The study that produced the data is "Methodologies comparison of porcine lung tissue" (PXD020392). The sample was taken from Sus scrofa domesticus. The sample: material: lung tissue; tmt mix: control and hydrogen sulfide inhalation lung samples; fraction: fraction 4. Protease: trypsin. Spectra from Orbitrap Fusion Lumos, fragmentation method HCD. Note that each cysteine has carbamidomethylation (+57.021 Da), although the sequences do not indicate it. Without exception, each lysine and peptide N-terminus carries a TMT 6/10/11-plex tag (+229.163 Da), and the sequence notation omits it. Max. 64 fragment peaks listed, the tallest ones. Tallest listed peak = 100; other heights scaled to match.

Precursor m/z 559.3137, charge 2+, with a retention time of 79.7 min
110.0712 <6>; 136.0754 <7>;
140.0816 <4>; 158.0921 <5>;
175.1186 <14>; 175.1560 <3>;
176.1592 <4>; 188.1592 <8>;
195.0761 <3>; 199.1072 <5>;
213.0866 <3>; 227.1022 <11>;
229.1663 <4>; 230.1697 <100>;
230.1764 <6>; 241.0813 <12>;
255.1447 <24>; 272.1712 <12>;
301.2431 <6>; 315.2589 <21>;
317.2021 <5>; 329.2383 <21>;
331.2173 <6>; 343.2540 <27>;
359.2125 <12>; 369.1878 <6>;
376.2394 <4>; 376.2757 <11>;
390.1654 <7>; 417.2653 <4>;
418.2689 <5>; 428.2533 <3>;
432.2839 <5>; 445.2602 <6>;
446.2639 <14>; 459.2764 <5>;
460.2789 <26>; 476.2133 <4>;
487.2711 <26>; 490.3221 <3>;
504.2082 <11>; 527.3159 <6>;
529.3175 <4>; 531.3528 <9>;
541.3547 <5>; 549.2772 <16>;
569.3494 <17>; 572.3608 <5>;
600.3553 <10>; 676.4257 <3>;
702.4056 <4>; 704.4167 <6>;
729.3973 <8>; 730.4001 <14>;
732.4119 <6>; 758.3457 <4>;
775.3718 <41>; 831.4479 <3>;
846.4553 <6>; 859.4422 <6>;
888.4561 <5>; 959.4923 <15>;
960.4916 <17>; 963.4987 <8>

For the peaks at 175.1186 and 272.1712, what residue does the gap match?
The two peaks differ by 97.0526; this matches proline (P), residue mass 97.0528.

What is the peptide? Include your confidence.
LPEYNPR
Confidence: almost certain, 98%
Runners-up: nothing close

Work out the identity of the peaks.
- imm Y, 136.0754
- y1-NH3, 158.0921
- y1, 175.1186
- tag ion, 230.1697
- y2-NH3, 255.1447
- y2, 272.1712
- a1, 315.2589
- b1, 343.2540
- y3-NH3, 369.1878
- internal PEY, 390.1654
- internal PEYN, 504.2082
- a3, 541.3547
- y4, 549.2772
- b3, 569.3494
- a4, 704.4167
- b4, 732.4119
- y6-NH3, 758.3457
- y6, 775.3718
- b5, 846.4553

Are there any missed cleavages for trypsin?
Missed sites: 0.

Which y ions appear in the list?
y1, y2, y4 and y6.

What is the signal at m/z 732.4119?
Identity of m/z 732.4119: b4 - the first 4 residues (LPEY), charge 1+.

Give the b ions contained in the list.
b1, b3, b4 and b5.